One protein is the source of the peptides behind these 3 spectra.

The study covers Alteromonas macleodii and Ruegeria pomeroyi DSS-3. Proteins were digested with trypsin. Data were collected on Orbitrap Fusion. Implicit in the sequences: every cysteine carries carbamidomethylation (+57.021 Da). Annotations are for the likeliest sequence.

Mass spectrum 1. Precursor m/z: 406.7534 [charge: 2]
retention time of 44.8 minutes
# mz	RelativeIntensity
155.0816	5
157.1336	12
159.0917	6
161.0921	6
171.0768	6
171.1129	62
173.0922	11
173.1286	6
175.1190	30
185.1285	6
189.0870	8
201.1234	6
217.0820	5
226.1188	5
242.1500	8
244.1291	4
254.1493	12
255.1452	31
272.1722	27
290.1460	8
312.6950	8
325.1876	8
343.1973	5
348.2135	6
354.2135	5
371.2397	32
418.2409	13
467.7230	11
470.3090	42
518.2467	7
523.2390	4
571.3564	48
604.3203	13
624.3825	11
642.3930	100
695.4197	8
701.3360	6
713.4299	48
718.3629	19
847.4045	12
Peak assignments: 175.1190 (y1), 272.1722 (y2), 371.2397 (y3), 470.3090 (y4), 571.3564 (y5), 642.3930 (y6), 713.4299 (y7), 171.1129 (b2), 242.1500 (b3), 343.1973 (b4), 255.1452 (y2-NH3), 354.2135 (y3-NH3), 624.3825 (y6-H2O), 312.6950 (y6-H2O++), 695.4197 (y7-H2O), 348.2135 (y7-H2O++), 325.1876 (b4-H2O), 155.0816 (internal AT-H2O), 173.0922 (internal AT), 173.1286 (internal TV-CO), 201.1234 (internal TV), 226.1188 (internal AAT-H2O), 244.1291 (internal AAT)
Best match: VAATVVPR (prob. 99%)

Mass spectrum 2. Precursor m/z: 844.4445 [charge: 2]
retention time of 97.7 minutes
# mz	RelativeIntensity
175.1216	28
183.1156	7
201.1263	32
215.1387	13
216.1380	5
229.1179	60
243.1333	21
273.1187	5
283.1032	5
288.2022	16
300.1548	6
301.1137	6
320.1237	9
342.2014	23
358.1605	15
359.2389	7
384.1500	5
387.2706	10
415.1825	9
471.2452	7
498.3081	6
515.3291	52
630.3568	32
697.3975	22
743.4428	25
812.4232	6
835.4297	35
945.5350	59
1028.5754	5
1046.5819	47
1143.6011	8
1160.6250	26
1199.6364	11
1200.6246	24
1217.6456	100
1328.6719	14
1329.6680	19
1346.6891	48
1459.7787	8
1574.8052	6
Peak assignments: 288.2022 (y2), 387.2706 (y3), 515.3291 (y4), 630.3568 (y5), 743.4428 (y6), 945.5350 (y8), 1046.5819 (y9), 1160.6250 (y10), 1217.6456 (y11), 1346.6891 (y12), 1459.7787 (y13), 1574.8052 (y14), 229.1179 (b2), 342.2014 (b3), 471.2452 (b4), 498.3081 (y4-NH3), 1028.5754 (y9-H2O), 1143.6011 (y10-NH3), 1199.6364 (y11-H2O), 1200.6246 (y11-NH3), 1328.6719 (y12-H2O), 1329.6680 (y12-NH3), 215.1387 (internal TL), 243.1333 (internal IE), 273.1187 (internal GNT), 283.1032 (internal EGN-H2O), 300.1548 (internal IEG), 301.1137 (internal EGN), 358.1605 (internal DIE), 415.1825 (internal DIEG)
Best match: IDIEGNTTTLDQVIR (prob. 99%)

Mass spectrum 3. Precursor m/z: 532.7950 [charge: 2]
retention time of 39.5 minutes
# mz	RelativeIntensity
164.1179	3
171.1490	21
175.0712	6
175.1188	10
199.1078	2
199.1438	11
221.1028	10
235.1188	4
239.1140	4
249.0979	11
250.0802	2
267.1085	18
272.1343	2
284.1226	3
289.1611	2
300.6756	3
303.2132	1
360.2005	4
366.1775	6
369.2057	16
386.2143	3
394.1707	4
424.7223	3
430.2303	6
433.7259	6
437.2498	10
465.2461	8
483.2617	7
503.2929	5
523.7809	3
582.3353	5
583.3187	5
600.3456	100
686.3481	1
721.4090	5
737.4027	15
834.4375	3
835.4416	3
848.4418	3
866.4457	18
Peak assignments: 175.1188 (y1), 289.1611 (y2), 503.2929 (y4), 600.3456 (y5), 300.6756 (y5++), 737.4027 (y6), 369.2057 (y6++), 866.4457 (y7), 433.7259 (y7++), 483.2617 (y8++), 199.1438 (b2), 465.2461 (b4), 272.1343 (y2-NH3), 582.3353 (y5-H2O), 583.3187 (y5-NH3), 360.2005 (y6-H2O++), 848.4418 (y7-H2O), 424.7223 (y7-H2O++), 171.1490 (a2), 437.2498 (a4), 199.1078 (internal PT), 235.1188 (internal HP), 239.1140 (internal EH-CO), 249.0979 (internal EH-H2O), 267.1085 (internal EH), 366.1775 (internal VEH)
Best match: VVEHPTINR (prob. 99%)

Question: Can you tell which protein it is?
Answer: Outer membrane protein assembly factor BamA (bamA, Q5LSU6, Ruegeria pomeroyi).

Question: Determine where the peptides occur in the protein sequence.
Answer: VVEHPTINR (112-120), VAATVVPR (168-175), IDIEGNTTTLDQVIR (374-388).

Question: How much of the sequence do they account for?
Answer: Coverage: 32 of 787 residues, 4%.